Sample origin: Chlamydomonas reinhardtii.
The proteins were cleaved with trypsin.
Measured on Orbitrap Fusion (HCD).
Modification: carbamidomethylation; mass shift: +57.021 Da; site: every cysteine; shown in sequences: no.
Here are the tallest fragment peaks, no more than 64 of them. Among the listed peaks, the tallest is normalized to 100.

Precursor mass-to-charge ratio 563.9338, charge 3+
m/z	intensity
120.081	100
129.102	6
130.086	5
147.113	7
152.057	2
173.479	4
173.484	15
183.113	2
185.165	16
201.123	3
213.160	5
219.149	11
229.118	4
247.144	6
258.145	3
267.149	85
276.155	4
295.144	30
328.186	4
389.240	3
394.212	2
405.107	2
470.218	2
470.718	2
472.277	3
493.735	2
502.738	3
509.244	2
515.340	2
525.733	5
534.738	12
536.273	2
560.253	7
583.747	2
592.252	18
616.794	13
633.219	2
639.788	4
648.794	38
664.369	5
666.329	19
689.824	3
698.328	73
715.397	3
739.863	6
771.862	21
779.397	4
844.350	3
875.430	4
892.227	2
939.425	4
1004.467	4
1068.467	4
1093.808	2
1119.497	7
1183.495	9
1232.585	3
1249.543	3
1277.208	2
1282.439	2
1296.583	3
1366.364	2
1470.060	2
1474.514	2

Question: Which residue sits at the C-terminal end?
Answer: The residue is lysine (K).

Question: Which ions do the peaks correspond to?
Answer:
y1 +K 147.113
y2 +E 276.155
y3 +L 389.240
y4 +M(+15.99) 536.273
y5 +K 664.369
y6 +D 779.397
y7 +C 939.425
y7^2+ 470.218
y8 +E 1068.467
y8^2+ 534.738
y9 +D 1183.495
y9^2+ 592.252
y10 +L 1296.583
y10^2+ 648.794
y11^2+ +V 698.328
y12^2+ +F 771.862
b2 +FF 295.144
b3 +V 394.212
y1-H2O 129.102
y1-NH3 130.086
y2-H2O 258.145
y4-CH4SO 472.277
y6-CH4SO 715.397
y7-CH4SO 875.430
y8-CH4SO 1004.467
y8-CH4SO^2+ 502.738
y8-H2O^2+ 525.733
y9-CH4SO 1119.497
y9-CH4SO^2+ 560.253
y10-CH4SO 1232.585
y10-CH4SO^2+ 616.794
y10-H2O^2+ 639.788
y11-CH4SO^2+ 666.329
y12-CH4SO^2+ 739.863
a2 267.149
internal VL-CO 185.165
internal LD-CO 201.123
internal VL 213.160
internal FV-CO 219.149
internal LD 229.118
internal FV 247.144
internal VLD 328.186
internal DEC 405.107
immonium F 120.081
y7^2+ iso1 470.718

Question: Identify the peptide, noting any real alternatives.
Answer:
1. FFVLDECDKM(+15.99)LEK [secure, 99%]

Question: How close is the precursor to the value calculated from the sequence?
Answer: From the calculated m/z, 563.9336, an error of +0.3 ppm follows.

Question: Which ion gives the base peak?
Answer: Peak at m/z 120.081, assigned immonium F: the immonium ion of phenylalanine.

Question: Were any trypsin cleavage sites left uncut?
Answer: Cleavage was missed after K9, for a total of 1.